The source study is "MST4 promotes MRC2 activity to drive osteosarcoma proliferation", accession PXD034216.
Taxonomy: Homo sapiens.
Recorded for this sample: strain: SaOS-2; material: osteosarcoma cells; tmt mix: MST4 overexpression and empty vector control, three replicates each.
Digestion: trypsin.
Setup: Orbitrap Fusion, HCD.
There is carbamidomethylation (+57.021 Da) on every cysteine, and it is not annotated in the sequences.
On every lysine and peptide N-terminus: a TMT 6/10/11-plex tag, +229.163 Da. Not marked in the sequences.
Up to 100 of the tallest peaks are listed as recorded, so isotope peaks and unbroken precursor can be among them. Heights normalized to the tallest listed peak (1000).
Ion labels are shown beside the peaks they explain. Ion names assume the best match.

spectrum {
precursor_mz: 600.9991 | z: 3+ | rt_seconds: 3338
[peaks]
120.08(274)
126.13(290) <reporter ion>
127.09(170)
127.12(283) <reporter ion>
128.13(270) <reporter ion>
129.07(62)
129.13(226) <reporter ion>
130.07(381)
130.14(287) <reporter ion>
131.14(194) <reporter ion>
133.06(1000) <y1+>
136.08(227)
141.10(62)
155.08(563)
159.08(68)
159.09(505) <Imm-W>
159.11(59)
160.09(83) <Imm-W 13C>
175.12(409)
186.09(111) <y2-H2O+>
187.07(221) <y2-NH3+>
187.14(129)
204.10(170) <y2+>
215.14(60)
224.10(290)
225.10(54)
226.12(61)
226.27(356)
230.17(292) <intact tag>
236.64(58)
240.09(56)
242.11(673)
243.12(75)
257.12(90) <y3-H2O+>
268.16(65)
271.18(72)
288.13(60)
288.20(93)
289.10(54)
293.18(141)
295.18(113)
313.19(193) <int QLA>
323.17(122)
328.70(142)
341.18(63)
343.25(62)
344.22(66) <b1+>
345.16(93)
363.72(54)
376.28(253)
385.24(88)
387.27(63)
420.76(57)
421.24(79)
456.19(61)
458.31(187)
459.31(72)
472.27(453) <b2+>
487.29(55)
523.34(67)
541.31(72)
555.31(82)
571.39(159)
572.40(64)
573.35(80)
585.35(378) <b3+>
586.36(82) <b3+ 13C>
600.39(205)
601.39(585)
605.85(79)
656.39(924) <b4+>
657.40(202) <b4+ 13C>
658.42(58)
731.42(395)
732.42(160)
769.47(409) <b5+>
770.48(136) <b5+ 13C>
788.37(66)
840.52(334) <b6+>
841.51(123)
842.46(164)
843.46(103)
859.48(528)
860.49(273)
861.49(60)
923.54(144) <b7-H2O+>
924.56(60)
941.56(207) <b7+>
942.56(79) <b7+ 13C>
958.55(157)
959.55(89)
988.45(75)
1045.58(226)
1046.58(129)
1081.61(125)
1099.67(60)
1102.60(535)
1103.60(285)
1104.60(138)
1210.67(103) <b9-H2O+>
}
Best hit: NQLALATWTIQGAAN
ID confidence: 0.99
Next best: none
PTMs: only the fixed ones
Formula: C77[13C]4H130N21[15N]O24
Theoretical neutral mass: 1799.9733 Da
Bonds covered: 9 of 14
Protein: Transferrin receptor protein 1 (TFRC, P02786)